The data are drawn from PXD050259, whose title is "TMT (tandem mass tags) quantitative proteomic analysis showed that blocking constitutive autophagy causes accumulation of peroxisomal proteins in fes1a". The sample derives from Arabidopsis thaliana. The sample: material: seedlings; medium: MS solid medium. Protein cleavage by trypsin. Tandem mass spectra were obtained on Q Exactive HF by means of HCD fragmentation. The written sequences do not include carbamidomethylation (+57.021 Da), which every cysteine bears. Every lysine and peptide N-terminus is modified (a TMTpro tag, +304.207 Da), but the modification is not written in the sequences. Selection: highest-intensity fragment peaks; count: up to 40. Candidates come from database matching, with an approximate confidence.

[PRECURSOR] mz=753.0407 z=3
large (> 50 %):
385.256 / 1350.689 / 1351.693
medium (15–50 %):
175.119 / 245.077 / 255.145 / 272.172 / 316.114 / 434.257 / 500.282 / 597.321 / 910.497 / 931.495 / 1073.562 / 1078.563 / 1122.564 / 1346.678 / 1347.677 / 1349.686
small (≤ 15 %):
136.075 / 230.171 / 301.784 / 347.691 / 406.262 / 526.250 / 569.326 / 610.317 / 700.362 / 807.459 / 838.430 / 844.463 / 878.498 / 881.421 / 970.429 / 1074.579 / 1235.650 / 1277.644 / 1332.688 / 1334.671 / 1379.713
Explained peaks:
175.12 y1
406.26 b1
838.43 b5
610.32 b3
Proposed peptide: TM(ox)GVEPVIM(ox)SAGELESDR 0.60 or EAAGGYGAAGGCGRLRGCGR 0.10
Neutral mass: 2256.100 Da
Likely also present: EYPIAEDLPR [z=2] - y2 272.17, y3 385.26, y4 500.28, b2 597.32, y6 700.36, b4 807.46, b5 878.50, y8 910.50, y9 1073.56, b7 1122.56, b8 1235.65